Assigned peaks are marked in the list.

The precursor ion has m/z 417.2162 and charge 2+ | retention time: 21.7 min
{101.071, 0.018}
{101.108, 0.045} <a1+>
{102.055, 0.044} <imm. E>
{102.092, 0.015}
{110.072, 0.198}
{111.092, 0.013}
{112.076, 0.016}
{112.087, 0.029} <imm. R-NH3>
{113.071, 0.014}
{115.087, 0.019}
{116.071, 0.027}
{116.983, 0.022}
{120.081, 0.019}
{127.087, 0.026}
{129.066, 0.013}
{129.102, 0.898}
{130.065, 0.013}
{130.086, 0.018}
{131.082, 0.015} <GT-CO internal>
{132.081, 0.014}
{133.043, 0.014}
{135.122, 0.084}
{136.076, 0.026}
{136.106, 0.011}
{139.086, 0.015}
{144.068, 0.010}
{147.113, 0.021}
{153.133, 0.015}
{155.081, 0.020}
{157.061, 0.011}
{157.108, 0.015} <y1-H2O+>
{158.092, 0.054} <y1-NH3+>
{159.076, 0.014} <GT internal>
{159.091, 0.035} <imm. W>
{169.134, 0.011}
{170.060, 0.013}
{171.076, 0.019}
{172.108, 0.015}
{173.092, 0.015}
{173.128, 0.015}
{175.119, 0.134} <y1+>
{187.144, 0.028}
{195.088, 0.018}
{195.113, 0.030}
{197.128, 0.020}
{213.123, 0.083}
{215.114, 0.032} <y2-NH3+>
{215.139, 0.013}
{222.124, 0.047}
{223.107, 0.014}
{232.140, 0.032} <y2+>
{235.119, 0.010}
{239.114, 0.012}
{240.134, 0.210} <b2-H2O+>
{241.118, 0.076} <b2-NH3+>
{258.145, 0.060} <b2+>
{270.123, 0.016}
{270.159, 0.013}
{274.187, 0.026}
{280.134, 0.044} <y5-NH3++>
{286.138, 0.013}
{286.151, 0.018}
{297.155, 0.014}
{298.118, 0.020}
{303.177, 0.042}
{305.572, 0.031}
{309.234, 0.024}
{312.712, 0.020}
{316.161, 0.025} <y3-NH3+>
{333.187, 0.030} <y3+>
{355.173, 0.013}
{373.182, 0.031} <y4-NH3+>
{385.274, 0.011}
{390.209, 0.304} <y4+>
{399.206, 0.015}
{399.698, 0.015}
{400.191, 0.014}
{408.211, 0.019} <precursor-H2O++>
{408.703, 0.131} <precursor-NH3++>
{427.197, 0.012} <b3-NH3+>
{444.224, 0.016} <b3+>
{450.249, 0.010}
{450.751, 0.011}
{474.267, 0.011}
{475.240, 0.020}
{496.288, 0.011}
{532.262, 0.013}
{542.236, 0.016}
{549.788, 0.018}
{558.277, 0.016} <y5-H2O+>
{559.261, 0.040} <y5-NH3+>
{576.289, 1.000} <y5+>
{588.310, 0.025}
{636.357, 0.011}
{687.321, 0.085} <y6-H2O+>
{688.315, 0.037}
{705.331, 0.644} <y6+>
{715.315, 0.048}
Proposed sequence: KEWGTGR
Chance of being right: 99%
Modifications: none
Formula: C36H56N12O11
Monoisotopic mass: 832.4192 Da
Mass error: -1.6 ppm
Protein match: Sarcoplasmic/endoplasmic reticulum calcium ATPase 1 (Atp2a1, Q8R429)
Position in protein: 550-556
Taxon: Mus musculus
Precursor neutral mass: 832.418 Da

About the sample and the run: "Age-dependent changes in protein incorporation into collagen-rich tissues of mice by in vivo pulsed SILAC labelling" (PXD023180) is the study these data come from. The sample was taken from Mus musculus. Bone/cartilage: DTT/IAA, 4 M GuHCl, trypsin; plasma and cryomilled skin: urea/SDS extraction, methanol/chloroform precipitation, trypsin; C18 SPE. Nano-LC (50 cm EASY-Spray, 60 min gradient) on Orbitrap Fusion Lumos or Q Exactive HF. Digest: trypsin. Fragmented using HCD.